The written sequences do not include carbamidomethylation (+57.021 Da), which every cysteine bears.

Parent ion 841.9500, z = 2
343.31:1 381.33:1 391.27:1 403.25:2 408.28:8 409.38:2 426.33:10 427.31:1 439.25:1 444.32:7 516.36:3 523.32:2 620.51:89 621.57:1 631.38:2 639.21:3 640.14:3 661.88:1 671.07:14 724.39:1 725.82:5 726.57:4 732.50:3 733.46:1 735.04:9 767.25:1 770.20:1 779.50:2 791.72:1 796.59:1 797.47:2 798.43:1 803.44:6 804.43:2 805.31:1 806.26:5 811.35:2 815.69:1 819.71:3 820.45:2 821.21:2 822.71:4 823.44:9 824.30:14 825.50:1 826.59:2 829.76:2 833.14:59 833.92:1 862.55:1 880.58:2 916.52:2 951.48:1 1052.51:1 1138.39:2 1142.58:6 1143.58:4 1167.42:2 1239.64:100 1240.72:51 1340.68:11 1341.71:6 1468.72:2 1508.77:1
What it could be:
#1 TLGATPPELATDIVER [99%]
Elemental formula: C73H123N19O26
Monoisotopic mass: 1681.8887 Da
Mass error: -1.9 ppm
Cleavages seen: 11 of 15
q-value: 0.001
From protein: Cell shape-determining protein MreB (mreB, O51657)
Protein positions: 272-287
Organism: Borreliella burgdorferi
Neutral mass: 1681.885 Da
Order not fixed by the main ion series: T1-L2, G3-A4, P7-E8, V14-E15
Peak labels: 403.25 (y3); 426.33 (b5-H2O); 427.31 (b5-H2O 13C); 444.32 (b5); 516.36 (y4); 620.51 (y11++); 631.38 (y5); 671.07 (y12++); 732.50 (y6); 733.46 (y6 13C); 735.04 (y14++); 803.44 (y7); 804.43 (y7 13C); 833.14 (precursor-H2O++); 880.58 (b9); 916.52 (y8); 951.48 (b10); 1142.58 (y10); 1143.58 (y10 13C); 1239.64 (y11); 1240.72 (y11 13C); 1340.68 (y12); 1341.71 (y12 13C); 1468.72 (y14); 1508.77 (b15)

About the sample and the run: The sample was taken from Borreliella burgdorferi. Recorded for this sample: run type: fraction series; strain: B31-5A4; material: cell lysate; medium: BSK-II medium; extract: glycerol gradient 10-40% fraction; fraction: fraction 5. The proteins underwent trypsin digestion. Mass spectrometer: LTQ Orbitrap Velos. Fragmentation method: CID. Expect fragment mass errors of up to 0.5 m/z.